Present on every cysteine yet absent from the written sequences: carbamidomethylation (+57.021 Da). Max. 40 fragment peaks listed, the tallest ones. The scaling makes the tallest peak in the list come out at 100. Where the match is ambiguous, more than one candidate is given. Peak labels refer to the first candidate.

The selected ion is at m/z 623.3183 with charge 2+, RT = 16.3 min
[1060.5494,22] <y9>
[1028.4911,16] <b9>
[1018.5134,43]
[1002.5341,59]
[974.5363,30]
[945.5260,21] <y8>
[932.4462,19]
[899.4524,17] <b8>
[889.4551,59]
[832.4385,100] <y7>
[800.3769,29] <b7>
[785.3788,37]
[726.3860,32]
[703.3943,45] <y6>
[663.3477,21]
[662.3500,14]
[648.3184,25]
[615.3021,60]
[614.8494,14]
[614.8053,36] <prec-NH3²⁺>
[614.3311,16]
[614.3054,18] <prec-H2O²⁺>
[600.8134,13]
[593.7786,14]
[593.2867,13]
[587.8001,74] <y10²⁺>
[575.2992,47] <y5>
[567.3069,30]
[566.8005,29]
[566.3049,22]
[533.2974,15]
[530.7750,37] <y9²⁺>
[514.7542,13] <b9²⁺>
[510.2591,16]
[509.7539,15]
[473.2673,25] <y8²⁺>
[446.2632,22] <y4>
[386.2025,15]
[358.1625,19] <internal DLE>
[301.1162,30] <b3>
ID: ANDLEKEVEAK - 90%
Mods: none
Formula: C52H88N14O21
Precursor error: -2.2 ppm
Intensity explained: 48%
Bond coverage: 9 of 10
Neutral mass: 1244.622 Da

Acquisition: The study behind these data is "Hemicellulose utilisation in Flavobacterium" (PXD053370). Sample source (organism): Flavobacterium sp. F52. Cultures harvested at mid-late growth, lysed by boiling in LDS buffer, single SDS-PAGE gel band excised, reduced/alkylated, trypsin digested; nanoLC-ESI-MS/MS on Orbitrap Fusion, 60 min gradient, 25 cm column; MaxQuant LFQ. Sample details: strain: DSM2064 (UW101); material: whole cells; medium: minimal A medium with xyloglucan. The protease here was trypsin. Instrument for these spectra: Orbitrap Fusion.